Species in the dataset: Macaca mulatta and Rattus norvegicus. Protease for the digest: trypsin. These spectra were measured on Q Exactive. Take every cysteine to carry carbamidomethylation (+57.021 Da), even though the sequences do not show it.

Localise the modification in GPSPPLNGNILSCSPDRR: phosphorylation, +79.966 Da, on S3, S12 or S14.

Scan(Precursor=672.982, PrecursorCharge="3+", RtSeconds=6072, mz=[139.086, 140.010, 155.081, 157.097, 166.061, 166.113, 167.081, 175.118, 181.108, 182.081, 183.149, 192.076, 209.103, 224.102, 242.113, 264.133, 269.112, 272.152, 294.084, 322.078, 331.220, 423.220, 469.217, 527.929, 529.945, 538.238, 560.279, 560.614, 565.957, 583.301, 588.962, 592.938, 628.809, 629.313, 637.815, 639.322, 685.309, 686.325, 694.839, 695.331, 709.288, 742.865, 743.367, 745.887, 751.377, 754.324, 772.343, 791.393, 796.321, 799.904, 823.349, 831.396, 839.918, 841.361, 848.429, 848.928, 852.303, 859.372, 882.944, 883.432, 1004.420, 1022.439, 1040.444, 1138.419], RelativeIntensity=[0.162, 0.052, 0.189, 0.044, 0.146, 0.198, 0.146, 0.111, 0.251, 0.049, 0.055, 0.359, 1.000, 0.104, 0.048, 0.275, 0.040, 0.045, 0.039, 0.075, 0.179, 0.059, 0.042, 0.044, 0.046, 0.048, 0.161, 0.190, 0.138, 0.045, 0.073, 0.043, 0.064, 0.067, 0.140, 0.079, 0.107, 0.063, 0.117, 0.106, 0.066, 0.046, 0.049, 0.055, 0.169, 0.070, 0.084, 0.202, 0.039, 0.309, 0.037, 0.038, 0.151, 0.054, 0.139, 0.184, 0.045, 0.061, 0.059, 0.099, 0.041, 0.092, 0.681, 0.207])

For y11++ at 637.815, y13++ at 751.377 and y14++ at 799.904, S3 gives a match and placement on S12 gives none. Supporting ion data: y11++ at 637.815, y13++ at 751.377 and y14++ at 799.904. Fit: S3, not S14. It sits on S3: GPS[+79.9663]PPLNGNILSCSPDRR.

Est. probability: 99%
Assigned peaks: 155.081 (b2); 166.113 (y2++); 175.118 (y1); 224.102 (b3-H3PO4); 272.152 (y4++); 294.084 (a3); 322.078 (b3); 331.220 (y2); 565.957 (y15+++); 628.809 (y11-H2O++); 629.313 (y11-H2O++ iso1); 637.815 (y11++); 686.325 (y12-NH3++); 694.839 (y12++); 742.865 (y13-NH3++); 743.367 (y13-NH3++ iso1); 751.377 (y13++); 772.343 (y6-H2O); 791.393 (y14-NH3++); 799.904 (y14++); 839.918 (y15-NH3++); 848.429 (y15++); 848.928 (y15++ iso1); 882.944 (y16-H3PO4++)